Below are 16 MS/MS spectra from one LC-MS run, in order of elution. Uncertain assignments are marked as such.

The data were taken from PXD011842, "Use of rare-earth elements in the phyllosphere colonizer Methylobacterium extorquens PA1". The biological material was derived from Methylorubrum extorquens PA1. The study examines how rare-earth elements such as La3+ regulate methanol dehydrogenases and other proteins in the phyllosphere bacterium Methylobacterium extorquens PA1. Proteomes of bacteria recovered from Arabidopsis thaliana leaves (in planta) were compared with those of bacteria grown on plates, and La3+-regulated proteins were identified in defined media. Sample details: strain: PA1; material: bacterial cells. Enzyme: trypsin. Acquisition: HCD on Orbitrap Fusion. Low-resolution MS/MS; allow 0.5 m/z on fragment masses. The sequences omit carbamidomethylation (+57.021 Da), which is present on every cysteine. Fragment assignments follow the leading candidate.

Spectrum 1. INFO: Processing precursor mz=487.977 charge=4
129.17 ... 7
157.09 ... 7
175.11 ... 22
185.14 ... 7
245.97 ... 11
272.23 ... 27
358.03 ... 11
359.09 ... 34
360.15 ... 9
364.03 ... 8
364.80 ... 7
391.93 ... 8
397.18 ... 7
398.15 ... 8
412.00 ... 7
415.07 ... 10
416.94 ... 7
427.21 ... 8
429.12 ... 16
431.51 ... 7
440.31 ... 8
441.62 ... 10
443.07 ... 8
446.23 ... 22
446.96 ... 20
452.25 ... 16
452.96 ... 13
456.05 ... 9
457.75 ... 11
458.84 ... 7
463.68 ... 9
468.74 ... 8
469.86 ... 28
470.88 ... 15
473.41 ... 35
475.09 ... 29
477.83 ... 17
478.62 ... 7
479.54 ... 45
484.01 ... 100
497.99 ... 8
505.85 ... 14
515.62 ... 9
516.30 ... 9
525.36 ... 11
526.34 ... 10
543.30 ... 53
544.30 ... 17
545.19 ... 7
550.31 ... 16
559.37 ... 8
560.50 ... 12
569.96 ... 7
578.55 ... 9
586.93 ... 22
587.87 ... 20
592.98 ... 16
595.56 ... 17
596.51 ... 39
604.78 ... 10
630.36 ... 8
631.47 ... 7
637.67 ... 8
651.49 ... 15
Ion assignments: none made
Candidate peptides: unassigned
Observed mass: 1947.879 Da

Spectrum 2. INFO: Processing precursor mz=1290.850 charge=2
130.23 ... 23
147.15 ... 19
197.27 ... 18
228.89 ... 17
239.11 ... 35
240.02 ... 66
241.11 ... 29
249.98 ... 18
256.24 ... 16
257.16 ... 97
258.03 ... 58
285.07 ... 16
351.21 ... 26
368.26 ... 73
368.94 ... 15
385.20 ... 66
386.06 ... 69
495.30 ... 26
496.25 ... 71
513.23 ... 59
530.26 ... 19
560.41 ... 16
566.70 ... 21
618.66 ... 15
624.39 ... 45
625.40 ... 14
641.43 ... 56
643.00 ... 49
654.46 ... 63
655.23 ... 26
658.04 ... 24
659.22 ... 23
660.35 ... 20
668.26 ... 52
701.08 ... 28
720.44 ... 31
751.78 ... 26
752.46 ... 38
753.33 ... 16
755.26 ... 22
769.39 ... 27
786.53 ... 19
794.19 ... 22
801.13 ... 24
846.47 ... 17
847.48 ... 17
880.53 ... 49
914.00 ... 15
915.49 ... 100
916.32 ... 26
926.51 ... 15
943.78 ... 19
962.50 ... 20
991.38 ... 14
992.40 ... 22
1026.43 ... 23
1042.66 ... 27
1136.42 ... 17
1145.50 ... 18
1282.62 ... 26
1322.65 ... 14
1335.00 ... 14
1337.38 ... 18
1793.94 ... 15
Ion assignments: none made
Candidate peptides: not identified
Observed mass: 2579.685 Da

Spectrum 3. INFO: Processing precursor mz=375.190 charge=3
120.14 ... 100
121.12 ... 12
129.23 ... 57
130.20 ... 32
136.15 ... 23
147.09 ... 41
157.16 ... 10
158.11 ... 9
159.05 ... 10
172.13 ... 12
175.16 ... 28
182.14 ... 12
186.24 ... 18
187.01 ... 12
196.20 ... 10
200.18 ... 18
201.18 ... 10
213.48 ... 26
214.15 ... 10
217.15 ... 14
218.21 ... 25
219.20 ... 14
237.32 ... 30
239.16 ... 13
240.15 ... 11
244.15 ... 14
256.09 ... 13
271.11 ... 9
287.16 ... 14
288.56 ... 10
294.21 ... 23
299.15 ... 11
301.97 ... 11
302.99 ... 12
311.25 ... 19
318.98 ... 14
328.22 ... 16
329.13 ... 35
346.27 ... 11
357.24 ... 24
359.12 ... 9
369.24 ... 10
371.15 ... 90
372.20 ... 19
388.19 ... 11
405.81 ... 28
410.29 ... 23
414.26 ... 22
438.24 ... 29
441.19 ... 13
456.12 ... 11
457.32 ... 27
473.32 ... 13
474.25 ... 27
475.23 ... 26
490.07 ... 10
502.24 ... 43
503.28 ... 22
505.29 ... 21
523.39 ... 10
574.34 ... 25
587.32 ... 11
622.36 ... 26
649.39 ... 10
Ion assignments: 147.09 is y1, 218.21 is y2, 346.27 is y3, 622.36 is y5, 256.09 is b2, 371.15 is b3, 186.24 is b3++, 502.24 is b4, 649.39 is b5, 328.22 is y3-H2O, 329.13 is y3-NH3, 239.16 is b2-NH3, 120.14 is imm F, 372.20 is b3 M+1
Candidate peptides:
1. VRDMFEQAK	0.95
Theoretical neutral mass: 1122.5492 Da | Intensity explained: 35% | From protein: ATP-dependent zinc metalloprotease FtsH (ftsH, A0A1S1P8X0) | Location: 237-245 | Observed mass: 1122.548 Da

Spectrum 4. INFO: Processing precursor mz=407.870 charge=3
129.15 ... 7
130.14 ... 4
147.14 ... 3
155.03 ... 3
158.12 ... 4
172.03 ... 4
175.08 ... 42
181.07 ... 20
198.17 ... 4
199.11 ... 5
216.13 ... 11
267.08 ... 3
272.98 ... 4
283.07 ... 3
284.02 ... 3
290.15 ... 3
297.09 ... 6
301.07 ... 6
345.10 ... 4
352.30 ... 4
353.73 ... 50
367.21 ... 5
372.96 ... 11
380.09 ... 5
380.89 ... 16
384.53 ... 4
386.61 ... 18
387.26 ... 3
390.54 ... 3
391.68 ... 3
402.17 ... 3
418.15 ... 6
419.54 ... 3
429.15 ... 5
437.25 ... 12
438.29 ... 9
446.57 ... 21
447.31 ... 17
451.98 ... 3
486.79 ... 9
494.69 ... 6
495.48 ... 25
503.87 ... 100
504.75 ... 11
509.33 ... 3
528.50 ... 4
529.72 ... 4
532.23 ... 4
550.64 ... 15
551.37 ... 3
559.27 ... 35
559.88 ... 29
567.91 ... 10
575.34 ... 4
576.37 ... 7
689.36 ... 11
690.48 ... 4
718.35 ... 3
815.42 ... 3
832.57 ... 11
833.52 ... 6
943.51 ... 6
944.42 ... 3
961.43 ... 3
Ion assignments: 175.08 is y1, 290.15 is y2, 437.25 is y3, 353.73 is y5++, 446.57 is y7++, 503.87 is y8++, 567.91 is y9++, 216.13 is b2, 387.26 is b4, 158.12 is y1-NH3, 575.34 is y4-H2O, 689.36 is y5-NH3, 198.17 is b2-H2O, 199.11 is b2-NH3, 559.27 is y9-H2O++ or y9-NH3++, 690.48 is y5-NH3 M+1
Candidate peptides:
1. SQNGELRFDR	0.99
Theoretical neutral mass: 1220.5898 Da | Intensity explained: 48% | Observed mass: 1220.588 Da

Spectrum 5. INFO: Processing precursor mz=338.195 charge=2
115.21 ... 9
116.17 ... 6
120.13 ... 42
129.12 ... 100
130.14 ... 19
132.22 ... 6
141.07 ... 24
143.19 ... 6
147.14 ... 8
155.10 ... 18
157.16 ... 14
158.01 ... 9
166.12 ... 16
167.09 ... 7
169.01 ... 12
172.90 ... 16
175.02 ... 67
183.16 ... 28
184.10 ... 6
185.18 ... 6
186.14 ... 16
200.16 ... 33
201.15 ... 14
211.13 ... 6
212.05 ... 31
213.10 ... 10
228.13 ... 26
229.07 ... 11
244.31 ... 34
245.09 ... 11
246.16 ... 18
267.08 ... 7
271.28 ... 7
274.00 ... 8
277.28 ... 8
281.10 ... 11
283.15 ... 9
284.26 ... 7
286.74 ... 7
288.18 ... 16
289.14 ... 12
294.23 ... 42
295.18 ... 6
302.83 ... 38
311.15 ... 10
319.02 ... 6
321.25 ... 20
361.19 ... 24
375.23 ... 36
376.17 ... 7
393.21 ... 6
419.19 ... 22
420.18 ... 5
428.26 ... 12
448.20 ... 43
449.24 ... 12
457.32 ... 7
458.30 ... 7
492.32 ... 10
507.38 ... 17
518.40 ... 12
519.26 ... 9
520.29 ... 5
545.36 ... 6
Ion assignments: none made
Candidate peptides: not identified
Observed mass: 674.375 Da

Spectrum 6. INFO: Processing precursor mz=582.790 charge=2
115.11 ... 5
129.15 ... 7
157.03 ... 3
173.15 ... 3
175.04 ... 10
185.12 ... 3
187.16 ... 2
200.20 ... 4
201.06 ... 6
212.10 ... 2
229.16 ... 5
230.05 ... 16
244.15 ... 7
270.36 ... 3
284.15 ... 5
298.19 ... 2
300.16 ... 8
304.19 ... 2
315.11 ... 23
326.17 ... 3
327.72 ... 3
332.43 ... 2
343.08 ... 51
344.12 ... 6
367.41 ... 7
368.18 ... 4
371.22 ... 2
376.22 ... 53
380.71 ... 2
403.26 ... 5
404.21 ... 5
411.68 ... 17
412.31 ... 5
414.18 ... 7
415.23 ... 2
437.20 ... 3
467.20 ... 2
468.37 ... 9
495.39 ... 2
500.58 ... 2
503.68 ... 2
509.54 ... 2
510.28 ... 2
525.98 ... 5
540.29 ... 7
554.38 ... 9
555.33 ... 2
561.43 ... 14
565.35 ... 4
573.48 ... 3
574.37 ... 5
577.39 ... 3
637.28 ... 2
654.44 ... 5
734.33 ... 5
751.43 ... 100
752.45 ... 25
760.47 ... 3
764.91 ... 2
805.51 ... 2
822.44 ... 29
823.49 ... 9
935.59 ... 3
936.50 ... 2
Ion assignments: none made
Candidate peptides: unidentified
Observed mass: 1163.565 Da

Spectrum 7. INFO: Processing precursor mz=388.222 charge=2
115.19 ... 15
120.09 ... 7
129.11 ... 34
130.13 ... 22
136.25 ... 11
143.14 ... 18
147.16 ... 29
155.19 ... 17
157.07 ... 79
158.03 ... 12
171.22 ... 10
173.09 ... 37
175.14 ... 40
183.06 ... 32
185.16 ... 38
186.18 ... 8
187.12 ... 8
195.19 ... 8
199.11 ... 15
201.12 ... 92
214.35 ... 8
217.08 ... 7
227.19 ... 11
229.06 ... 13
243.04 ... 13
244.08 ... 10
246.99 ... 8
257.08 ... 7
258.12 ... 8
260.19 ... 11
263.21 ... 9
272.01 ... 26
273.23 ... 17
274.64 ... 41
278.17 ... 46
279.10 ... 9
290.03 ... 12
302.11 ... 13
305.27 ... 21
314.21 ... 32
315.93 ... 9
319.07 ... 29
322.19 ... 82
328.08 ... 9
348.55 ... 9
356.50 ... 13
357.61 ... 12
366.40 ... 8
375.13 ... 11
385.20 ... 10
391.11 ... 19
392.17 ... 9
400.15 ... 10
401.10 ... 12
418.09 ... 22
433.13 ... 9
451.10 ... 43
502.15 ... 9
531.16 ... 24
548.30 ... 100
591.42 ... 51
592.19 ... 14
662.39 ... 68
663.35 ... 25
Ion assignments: none made
Candidate peptides: unassigned
Observed mass: 774.429 Da

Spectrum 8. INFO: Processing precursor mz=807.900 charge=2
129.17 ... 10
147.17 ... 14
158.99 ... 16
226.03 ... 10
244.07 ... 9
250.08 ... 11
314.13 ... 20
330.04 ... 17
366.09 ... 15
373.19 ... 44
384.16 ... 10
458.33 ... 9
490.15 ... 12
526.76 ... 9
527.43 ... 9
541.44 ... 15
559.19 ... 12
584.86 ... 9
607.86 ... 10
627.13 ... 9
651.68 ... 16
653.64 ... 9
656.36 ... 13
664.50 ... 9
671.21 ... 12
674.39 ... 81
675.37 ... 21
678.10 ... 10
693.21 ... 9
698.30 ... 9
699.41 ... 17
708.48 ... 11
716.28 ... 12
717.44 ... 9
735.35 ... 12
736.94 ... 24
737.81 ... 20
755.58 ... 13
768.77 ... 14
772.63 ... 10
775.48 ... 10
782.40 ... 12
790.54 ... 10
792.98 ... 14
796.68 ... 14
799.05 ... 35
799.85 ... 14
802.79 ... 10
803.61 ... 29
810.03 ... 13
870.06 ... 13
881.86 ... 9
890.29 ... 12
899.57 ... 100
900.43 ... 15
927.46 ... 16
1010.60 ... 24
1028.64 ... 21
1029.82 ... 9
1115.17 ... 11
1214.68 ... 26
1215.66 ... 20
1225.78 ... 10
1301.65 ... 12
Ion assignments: none made
Candidate peptides: no reliable match
Observed mass: 1613.785 Da

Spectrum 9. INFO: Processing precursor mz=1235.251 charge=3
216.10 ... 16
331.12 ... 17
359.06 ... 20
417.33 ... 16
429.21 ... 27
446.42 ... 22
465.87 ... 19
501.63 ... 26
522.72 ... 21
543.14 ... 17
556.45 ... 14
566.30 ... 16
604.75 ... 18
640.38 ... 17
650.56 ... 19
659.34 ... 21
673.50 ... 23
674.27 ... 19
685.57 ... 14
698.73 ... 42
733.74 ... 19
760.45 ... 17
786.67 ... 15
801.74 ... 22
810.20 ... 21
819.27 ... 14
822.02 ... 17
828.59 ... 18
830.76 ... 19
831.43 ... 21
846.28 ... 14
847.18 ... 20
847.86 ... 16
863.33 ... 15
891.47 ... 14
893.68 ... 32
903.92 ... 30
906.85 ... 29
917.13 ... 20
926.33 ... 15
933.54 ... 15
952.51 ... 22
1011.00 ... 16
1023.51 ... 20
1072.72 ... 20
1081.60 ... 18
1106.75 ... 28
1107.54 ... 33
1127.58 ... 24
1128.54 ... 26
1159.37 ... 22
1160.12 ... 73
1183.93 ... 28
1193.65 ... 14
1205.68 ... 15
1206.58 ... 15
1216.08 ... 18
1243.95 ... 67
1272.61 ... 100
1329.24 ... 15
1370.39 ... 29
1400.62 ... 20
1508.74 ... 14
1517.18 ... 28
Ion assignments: none made
Candidate peptides: not identified
Observed mass: 3702.731 Da

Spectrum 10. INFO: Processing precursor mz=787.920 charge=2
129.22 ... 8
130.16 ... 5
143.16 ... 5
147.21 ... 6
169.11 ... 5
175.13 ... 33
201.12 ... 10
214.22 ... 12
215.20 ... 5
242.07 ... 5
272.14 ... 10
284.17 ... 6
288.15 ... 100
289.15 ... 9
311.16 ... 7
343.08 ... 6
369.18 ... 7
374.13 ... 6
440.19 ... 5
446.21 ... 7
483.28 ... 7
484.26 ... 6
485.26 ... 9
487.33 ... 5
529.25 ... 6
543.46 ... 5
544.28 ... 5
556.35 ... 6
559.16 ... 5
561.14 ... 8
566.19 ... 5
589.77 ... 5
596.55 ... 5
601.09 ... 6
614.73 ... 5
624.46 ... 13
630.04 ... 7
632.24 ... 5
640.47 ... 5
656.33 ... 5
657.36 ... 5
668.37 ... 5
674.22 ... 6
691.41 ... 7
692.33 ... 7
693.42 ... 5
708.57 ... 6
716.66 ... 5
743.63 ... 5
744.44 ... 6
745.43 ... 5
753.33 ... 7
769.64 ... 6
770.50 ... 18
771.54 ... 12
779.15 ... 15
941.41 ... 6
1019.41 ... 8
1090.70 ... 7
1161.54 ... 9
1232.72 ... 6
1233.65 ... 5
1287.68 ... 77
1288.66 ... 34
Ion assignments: 175.13 is y1, 288.15 is y2, 566.19 is y4, 483.28 is y8++, 214.22 is b2, 1287.68 is b12, 779.15 is p-H2O++, 1288.66 is b12 M+1
Candidate peptides:
1. VNVPLSGGREYDIR	0.65
2. anything else	0.35
Observed mass: 1573.825 Da

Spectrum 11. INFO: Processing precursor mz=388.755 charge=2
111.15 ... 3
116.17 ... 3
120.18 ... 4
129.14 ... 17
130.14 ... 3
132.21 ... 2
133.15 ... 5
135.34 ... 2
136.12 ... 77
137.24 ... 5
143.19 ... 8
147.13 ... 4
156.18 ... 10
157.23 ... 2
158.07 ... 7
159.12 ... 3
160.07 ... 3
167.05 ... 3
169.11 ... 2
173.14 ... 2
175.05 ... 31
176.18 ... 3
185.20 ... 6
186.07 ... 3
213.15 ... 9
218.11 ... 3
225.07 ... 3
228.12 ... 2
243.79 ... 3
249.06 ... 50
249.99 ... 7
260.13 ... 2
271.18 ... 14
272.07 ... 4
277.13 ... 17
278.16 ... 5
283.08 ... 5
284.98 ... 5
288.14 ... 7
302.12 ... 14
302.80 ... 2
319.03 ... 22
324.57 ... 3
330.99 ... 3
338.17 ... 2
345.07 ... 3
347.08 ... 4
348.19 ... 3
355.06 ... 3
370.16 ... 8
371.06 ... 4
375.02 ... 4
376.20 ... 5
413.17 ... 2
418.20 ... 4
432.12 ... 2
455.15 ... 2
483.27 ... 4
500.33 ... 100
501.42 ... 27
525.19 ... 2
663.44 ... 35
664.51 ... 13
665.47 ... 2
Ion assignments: none made
Candidate peptides: none found
Observed mass: 775.495 Da

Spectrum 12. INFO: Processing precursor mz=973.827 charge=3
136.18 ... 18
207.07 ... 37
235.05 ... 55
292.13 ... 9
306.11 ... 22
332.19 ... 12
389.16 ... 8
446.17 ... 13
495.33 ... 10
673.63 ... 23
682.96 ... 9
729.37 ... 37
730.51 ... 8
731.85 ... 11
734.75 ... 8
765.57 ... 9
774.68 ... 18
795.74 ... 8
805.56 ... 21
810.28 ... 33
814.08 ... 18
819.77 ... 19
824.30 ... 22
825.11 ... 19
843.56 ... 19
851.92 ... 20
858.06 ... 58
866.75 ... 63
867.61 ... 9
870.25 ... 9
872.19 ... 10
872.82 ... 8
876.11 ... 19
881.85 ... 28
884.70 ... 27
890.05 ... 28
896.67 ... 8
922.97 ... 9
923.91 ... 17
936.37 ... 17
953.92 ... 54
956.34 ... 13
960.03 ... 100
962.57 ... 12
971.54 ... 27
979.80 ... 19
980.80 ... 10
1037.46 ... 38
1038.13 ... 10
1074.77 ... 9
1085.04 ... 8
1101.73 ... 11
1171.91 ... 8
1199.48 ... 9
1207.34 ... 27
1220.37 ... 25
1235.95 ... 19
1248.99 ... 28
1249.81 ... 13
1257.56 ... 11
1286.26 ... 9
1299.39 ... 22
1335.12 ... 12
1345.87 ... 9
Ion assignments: none made
Candidate peptides: no confident match
Observed mass: 2918.459 Da

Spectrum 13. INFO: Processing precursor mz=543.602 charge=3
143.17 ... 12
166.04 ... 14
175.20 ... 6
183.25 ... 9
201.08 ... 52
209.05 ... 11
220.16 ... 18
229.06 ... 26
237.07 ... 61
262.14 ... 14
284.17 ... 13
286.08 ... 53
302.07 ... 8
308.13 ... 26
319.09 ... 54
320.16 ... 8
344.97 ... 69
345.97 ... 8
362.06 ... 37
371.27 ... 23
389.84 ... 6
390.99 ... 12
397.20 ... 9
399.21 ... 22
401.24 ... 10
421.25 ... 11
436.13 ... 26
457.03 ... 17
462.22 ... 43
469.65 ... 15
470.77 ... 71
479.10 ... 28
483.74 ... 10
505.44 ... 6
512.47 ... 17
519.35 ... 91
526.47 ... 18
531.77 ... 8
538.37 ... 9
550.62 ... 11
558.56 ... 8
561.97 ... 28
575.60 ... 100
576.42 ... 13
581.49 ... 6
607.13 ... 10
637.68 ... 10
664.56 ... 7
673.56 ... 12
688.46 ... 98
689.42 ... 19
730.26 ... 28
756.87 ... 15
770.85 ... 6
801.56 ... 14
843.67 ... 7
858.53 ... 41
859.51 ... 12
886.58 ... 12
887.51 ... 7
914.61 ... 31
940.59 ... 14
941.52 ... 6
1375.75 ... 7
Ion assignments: none made
Candidate peptides: not identified
Observed mass: 1627.784 Da

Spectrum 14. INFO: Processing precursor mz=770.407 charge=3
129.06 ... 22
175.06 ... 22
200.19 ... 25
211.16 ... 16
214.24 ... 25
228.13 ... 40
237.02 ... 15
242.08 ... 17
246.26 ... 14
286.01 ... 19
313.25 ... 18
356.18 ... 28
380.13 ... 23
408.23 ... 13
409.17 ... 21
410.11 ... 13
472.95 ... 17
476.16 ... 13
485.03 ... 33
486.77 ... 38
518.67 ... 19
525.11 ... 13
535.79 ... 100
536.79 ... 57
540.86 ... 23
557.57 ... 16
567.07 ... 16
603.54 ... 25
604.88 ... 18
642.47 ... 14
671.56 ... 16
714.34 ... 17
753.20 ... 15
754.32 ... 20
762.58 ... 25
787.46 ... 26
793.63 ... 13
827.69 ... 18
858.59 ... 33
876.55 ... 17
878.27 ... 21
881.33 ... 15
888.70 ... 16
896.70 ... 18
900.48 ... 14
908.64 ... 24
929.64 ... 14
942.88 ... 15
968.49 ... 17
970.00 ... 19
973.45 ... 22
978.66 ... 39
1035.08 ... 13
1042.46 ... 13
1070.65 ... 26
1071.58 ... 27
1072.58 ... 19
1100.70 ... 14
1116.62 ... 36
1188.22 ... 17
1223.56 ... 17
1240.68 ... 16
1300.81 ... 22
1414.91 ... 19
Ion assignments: none made
Candidate peptides: none found
Observed mass: 2308.199 Da

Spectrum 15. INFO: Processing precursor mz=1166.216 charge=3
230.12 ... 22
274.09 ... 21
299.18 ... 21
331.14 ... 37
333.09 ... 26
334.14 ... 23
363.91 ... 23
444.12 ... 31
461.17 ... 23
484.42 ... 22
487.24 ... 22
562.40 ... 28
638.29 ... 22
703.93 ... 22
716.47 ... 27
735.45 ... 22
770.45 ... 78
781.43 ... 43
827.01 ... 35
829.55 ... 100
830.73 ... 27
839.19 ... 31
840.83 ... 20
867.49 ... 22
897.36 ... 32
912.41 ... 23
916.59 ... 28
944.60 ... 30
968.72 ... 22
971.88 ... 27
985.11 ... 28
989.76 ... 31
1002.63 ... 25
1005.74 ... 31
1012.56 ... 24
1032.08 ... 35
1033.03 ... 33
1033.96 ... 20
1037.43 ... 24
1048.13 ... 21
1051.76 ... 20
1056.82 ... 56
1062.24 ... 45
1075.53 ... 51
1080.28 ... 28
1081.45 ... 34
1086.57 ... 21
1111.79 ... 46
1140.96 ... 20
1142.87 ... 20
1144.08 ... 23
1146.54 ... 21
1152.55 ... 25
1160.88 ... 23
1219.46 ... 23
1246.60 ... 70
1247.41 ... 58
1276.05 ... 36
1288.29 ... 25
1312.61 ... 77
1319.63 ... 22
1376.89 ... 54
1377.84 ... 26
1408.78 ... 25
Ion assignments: none made
Candidate peptides: no reliable match
Observed mass: 3495.626 Da

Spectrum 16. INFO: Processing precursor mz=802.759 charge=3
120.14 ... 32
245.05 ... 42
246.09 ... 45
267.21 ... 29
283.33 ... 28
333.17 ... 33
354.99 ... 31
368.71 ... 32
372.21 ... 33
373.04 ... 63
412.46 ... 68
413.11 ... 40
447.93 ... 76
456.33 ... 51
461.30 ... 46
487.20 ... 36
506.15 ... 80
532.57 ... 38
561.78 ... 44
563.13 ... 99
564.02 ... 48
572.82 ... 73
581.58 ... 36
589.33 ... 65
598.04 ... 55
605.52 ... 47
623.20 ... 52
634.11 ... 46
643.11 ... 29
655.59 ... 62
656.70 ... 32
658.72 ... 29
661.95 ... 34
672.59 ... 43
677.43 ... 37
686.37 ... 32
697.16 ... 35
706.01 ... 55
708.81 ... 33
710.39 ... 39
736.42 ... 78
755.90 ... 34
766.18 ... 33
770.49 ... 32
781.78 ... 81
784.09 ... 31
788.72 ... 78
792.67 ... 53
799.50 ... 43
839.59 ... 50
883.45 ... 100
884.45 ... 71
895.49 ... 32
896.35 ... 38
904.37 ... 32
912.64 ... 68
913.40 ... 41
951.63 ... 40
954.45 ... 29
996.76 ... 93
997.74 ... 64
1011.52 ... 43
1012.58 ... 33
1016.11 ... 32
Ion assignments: none made
Candidate peptides: none found
Observed mass: 2405.255 Da